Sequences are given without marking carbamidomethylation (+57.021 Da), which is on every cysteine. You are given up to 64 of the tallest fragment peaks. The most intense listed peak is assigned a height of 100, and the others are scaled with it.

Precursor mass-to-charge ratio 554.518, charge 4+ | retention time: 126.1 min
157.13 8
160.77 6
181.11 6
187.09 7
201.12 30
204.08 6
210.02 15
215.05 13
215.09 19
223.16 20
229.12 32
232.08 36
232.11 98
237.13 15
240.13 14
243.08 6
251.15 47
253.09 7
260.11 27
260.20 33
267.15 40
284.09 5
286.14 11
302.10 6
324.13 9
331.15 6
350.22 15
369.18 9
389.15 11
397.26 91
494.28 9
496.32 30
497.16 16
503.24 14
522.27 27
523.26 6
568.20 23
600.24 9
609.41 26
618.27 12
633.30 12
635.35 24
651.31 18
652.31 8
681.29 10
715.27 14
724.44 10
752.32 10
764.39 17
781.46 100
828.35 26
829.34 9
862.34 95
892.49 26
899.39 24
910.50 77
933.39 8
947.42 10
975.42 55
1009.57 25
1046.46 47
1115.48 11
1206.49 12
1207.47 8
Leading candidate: FFAHDEDLACVEGDLVHIK (prob. 0.99)
Modified residues: only the fixed ones; Molecular formula: C99H147N25O31S; Monoisotopic mass: 2214.0416 Da; Cleavages seen: 13 of 18; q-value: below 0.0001; Precursor neutral mass: 2214.043 Da; Order not shown by the fragments: F1-H4, E6-D7, I18-K19
Marked peaks: 201.12 (internal-DL-CO), 204.08 (internal-AC-CO), 223.16 (internal-HI-CO), 229.12 (internal-DL), 232.08 (internal-AC), 232.11 (internal-CV-CO), 237.13 (internal-VH), 251.15 (internal-HI), 253.09 (internal-HD), 260.11 (internal-CV), 260.20 (y2), 267.15 (a2), 284.09 (internal-EGD-H2O), 286.14 (internal-VEG), 302.10 (internal-EGD), 324.13 (internal-AHD), 331.15 (internal-ACV), 350.22 (internal-LVH), 389.15 (internal-CVE), 397.26 (y3), 496.32 (y4), 497.16 (internal-HDED), 503.24 (b4), 609.41 (y5), 618.27 (b5), 724.44 (y6), 781.46 (y7), 862.34 (b7), 892.49 (y8-H2O), 910.50 (y8), 947.42 (a8), 975.42 (b8), 1009.57 (y9), 1046.46 (b9), 1206.49 (b10)

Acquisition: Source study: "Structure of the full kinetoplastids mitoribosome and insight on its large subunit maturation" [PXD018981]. The study covers Leishmania tarentolae and Trypanosoma cruzi cruzi. Protease: trypsin. Fragment spectra were generated by HCD and measured on Q Exactive.